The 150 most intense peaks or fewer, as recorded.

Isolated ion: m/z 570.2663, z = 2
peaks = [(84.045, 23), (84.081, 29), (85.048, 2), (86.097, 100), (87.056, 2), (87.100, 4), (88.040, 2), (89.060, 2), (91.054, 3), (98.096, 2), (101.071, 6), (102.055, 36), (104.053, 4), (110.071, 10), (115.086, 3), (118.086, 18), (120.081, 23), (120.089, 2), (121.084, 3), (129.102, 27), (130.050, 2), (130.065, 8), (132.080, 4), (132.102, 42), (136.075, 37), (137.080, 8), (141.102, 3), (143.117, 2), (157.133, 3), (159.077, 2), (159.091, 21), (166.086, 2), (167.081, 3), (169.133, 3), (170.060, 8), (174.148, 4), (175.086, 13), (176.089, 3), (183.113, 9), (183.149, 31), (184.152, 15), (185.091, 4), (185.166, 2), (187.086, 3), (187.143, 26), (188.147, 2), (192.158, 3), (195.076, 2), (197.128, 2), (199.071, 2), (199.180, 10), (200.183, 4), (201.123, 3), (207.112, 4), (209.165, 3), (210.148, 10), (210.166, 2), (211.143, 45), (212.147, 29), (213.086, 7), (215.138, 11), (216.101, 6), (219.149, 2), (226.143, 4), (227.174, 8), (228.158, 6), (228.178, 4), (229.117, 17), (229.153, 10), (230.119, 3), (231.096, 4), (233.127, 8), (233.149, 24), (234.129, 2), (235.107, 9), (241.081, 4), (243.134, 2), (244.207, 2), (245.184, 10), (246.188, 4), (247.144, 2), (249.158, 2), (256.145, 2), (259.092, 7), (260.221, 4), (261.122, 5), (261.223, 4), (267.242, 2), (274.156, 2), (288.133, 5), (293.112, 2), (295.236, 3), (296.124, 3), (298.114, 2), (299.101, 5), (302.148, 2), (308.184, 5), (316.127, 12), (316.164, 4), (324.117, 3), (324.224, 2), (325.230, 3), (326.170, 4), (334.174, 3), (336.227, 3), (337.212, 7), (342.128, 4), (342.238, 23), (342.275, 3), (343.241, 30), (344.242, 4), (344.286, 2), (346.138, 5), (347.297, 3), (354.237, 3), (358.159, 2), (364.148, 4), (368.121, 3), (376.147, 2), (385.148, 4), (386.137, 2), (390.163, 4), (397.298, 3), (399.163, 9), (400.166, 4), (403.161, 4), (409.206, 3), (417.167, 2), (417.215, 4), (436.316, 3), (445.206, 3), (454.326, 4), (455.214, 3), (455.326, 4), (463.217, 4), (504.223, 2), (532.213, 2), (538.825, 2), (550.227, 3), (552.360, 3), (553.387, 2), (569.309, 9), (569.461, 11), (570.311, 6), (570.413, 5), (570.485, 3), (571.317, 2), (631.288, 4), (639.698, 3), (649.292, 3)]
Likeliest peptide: WESFVEETL
Chance of being right: 0.99
PTMs: none | Chemical formula: C53H74N10O18 | Error: -0.2 ppm | Bonds covered: 6 of 8 | From protein: Serine/threonine-protein phosphatase 6 regulatory subunit 2 (PPP6R2, O75170) | Protein positions: 515-523 | Residues the ladder does not order: W1-E2
Assigned peaks: 84.05 -> immonium E-H2O | 85.05 -> immonium E-H2O iso1 | 86.10 -> immonium L/I | 87.10 -> immonium L/I iso1 | 102.06 -> immonium E | 120.08 -> immonium F | 121.08 -> immonium F iso1 | 132.10 -> y1+ | 159.09 -> immonium W | 215.14 -> y2-H2O+ | 233.15 -> y2+ | 288.13 -> a2+ | 298.11 -> b2-H2O+ | 316.13 -> b2+ | 316.16 -> int(SFV-H2O) | 334.17 -> int(SFV) | 346.14 -> int(ESF-H2O) | 358.16 -> int(VEE) | 364.15 -> int(ESF) | 385.15 -> b3-H2O+ | 403.16 -> b3+ | 463.22 -> int(ESFV) | 532.21 -> b4-H2O+ | 550.23 -> b4+ | 631.29 -> b5-H2O+ | 649.29 -> b5+

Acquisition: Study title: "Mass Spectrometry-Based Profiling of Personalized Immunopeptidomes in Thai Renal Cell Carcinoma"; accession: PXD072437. Sample organism: Homo sapiens. The sample: material: kidney tumour tissue; clinical group: renal cell carcinoma; extract: HLA class I immunopeptides (W6/32 immunoprecipitation); fraction: 7. These peptides were analyzed without prior protease digestion. Tandem mass spectra were obtained on Q Exactive HF.